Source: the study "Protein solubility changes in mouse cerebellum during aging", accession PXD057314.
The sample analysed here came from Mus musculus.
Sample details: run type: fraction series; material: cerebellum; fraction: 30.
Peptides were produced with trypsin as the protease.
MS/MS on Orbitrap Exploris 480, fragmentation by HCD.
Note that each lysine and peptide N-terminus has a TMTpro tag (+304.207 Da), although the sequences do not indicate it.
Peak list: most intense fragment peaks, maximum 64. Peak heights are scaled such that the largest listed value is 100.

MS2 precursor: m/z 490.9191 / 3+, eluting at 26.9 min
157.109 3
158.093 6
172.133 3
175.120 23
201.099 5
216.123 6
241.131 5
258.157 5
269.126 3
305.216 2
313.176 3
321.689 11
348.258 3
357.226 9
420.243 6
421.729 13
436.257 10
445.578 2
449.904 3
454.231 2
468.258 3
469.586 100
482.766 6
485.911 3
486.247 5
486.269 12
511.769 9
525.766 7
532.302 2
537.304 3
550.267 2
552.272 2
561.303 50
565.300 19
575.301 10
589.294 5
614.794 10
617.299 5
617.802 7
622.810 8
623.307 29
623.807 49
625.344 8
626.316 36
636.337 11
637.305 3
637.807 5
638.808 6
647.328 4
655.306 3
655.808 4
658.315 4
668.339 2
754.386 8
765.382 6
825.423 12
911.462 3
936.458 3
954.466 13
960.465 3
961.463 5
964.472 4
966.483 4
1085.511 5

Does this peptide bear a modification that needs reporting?
Yes, the peptide bears oxidation on M8.

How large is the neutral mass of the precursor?
Taking the proton mass 1.00728 off the m/z and then multiplying by 3 gives 1469.735 Da.

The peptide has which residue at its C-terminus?
Arginine, R.

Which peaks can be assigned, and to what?
ion	m/z
y1	175.120
y4	550.267
b1	436.257
b2	565.300
b3	636.337
b4	765.382
b6 2+	525.766
b7 2+	575.301
y1-H2O	157.109
y1-NH3	158.093
y2-CH4SO	258.157
y3-CH4SO	357.226
y4-CH4SO	486.269
a2	537.304
precursor-CH4SO 3+	469.586
intact tag	305.216

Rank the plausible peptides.
1. MEAEREVM[+15.9949]R (confidence 99%)

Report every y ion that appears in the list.
y1 and y4.

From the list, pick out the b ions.
b1, b2, b3, b4, b6 and b7.

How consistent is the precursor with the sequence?
Error in ppm: +4.3 (calculated m/z 490.9170).